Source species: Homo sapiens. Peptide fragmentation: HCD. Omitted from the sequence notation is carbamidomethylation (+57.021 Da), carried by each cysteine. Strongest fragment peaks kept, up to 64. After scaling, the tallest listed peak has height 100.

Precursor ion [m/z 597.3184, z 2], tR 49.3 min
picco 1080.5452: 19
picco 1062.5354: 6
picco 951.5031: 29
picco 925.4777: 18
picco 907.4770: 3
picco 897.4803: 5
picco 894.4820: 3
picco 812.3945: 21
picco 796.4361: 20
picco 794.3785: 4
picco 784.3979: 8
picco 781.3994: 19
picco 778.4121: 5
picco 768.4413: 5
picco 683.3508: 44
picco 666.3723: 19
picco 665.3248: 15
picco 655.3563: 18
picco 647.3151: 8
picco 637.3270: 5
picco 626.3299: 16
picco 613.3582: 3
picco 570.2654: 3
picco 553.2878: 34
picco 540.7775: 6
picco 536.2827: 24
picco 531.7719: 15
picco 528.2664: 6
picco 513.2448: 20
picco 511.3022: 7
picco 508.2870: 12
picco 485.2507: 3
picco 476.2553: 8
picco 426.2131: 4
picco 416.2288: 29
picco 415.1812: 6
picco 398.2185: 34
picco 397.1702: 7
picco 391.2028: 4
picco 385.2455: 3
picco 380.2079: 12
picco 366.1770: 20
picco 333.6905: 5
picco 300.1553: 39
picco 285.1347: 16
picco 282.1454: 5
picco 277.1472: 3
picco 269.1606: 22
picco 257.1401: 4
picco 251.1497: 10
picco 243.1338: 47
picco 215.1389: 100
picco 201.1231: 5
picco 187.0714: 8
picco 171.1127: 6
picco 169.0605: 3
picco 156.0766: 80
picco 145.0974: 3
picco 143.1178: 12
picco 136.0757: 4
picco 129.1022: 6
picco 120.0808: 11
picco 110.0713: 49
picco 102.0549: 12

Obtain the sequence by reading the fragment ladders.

The neutral mass is 1192.622 Da for the 2+ precursor at m/z 597.3184.

y-ion series, C-terminus onward, starting at 19.018 (water plus a proton):
y1 156.0766: +137.0588 = H
y2 269.1606: +113.0840 = L/I
y3 416.2288: +147.0682 = F
y4 553.2878: +137.0590 = H
y5 666.3723: +113.0845 = L/I
y6 781.3994: +115.0271 = D
y7 894.4820: +113.0826 = L/I
y8 951.5031: +57.0211 = G
y9 1080.5452: +129.0421 = E
Subtracting the last y ion from MH+: 113.08 = L/I

Here is the b series, read from the N-terminus and starting from a proton (1.007):
b2 243.1338: +242.1265 = a gap that could be E + L/I, or K + N
b3 300.1553: +57.0215 = G
b5 528.2664: +228.1111 = a gap that could be D + L/I, or E + V, or M + P
b7 778.4121: +250.1457 = a gap that could be H + L/I
b8 925.4777: +147.0656 = F
MH+ less water exceeds the last b ion by 250.14, corresponding to a gap that could be H + L/I

The matching peptide is IEGLDIHFIH; 1192.624 Da is its calculated mass. Caveat: nothing in these steps tells L from I.

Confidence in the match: 0.99
Assigned peaks: 215.1389: a2, 156.0766: y1, 110.0713: immonium H, 243.1338: b2, 300.1553: b3, 398.2185: y3-H2O, 553.2878: y4, 951.5031: y8, 416.2288: y3, 269.1606: y2, 366.1770: int(DIH), 513.2448: int(DIHF), 666.3723: y5, 781.3994: y6, 1080.5452: y9, 925.4777: b8, 285.1347: int(HF), 531.7719: y9-H2O++, 143.1178: int(GL-CO), 102.0549: immonium E, 120.0808: immonium F, 251.1497: y2-H2O, 476.2553: y8++, 187.0714: int(EG), 511.3022: int(IHFI), 415.1812: int(EGLD), 1062.5354: y9-H2O, 540.7775: y9++, 528.2664: b5, 171.1127: int(GL), 282.1454: b3-H2O, 333.6905: y5++, 778.4121: b7, 897.4803: a8, 257.1401: int(HF-CO), 391.2028: y6++, 169.0605: int(EG-H2O), 894.4820: y7